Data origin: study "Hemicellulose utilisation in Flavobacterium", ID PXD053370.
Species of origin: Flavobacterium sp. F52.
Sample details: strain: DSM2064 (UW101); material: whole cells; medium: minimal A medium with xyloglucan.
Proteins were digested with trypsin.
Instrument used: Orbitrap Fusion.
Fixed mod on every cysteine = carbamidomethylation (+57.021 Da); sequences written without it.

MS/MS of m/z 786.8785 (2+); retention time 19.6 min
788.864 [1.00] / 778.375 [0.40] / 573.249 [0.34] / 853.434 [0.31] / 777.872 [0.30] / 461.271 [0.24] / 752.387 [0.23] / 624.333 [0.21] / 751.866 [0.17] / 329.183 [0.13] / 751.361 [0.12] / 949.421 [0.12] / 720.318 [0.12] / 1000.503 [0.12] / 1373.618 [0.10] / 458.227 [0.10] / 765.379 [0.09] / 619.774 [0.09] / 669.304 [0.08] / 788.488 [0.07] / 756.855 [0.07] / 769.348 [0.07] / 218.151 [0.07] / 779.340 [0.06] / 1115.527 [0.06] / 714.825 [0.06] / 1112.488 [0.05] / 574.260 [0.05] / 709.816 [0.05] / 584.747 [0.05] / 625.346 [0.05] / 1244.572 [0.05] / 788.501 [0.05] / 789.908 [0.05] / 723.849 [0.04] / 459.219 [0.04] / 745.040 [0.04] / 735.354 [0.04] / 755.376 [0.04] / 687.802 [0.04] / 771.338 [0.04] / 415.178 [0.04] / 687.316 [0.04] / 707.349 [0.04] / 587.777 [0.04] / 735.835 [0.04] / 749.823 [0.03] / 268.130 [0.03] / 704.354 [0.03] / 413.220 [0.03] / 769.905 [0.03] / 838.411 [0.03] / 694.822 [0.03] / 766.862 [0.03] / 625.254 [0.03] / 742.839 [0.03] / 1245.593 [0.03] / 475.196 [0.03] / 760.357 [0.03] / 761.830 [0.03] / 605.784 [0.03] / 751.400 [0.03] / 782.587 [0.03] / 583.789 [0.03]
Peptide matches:
* AKEEDFTQYGSVAK - 0.99
Mods: none | Calculated monoisotopic mass: 1571.7468 Da | Error: -2.7 ppm | Matched intensity: 57% | Bonds covered: 10 of 13 | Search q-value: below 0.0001
Peak annotations: y2+ at 218.151, b3+ at 329.183, b4+ at 458.227, y5+ at 461.271, b5+ at 573.249, b11-H2O++ at 619.774, y6+ at 624.333, b12-H2O++ at 669.304, y12++ at 687.316, b6+ at 720.318, y7-NH3+ at 735.354, y13-NH3++ at 742.839, y13++ at 751.361, y13++ isotope at 751.866, y7+ at 752.387, prec-H2O++ at 777.872, prec-NH3++ at 778.375, y8+ at 853.434, b8+ at 949.421, y9+ at 1000.503, b9+ at 1112.488, y10+ at 1115.527, y11+ at 1244.572, y12+ at 1373.618